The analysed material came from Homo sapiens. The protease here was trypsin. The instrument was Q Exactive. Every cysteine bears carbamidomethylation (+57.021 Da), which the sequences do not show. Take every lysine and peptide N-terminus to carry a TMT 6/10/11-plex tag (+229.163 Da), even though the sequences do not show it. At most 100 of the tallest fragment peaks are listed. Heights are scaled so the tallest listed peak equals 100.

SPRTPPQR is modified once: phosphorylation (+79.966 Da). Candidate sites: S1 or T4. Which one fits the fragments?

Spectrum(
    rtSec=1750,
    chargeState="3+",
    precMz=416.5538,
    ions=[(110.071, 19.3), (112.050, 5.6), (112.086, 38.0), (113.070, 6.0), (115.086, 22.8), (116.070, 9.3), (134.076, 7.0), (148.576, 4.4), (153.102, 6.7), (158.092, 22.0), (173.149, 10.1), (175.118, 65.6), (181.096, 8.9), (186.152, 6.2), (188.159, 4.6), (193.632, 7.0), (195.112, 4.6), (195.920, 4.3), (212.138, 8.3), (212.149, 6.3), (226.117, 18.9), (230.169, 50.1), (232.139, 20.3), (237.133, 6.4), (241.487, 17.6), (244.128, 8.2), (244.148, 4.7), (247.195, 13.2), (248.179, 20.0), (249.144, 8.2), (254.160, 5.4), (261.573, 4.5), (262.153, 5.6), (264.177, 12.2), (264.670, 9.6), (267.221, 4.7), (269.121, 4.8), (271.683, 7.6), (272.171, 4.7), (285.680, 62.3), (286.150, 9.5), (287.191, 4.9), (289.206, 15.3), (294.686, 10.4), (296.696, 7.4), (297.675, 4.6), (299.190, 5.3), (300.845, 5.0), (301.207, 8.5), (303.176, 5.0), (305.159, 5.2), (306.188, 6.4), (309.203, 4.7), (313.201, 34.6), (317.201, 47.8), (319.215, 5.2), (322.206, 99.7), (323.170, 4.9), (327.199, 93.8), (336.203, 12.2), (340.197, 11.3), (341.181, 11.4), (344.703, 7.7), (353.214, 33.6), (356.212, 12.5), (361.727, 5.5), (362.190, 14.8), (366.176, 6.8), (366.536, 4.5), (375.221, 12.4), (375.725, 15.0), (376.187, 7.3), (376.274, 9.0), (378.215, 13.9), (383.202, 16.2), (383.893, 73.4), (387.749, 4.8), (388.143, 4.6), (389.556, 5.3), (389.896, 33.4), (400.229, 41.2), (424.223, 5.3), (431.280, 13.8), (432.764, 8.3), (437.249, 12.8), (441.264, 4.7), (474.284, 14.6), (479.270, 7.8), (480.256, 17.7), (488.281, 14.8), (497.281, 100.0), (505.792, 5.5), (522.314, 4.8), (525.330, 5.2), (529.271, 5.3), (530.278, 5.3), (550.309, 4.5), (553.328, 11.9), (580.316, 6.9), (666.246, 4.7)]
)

The modification is placed on T4, which gives SPRT(+79.97)PPQR. Fits T4, not S1: b3^2+ at 285.680 and b1 at 317.201.

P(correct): 99%
Marked peaks: imm R-NH3 112.086 | y1-NH3 158.092 | y1 175.118 | internal PP 195.112 | internal PQ 226.117 | whole tag 230.169 | y4^2+ 249.144 | internal PR 254.160 | b3^2+ 285.680 | y2-NH3 286.150 | a1 289.206 | y2 303.176 | b1 317.201 | internal PPQ 323.170 | b4-H3PO4^2+ 327.199 | b5-H3PO4^2+ 375.725 | b4^2+ 376.187 | y3-NH3 383.202 | precursor-H3PO4^3+ 383.893 | y3 400.229 | y4-H2O 479.270 | y4-NH3 480.256 | b7-H3PO4^2+ 488.281 | y4 497.281 | b3-NH3 553.328 | y5-H3PO4 580.316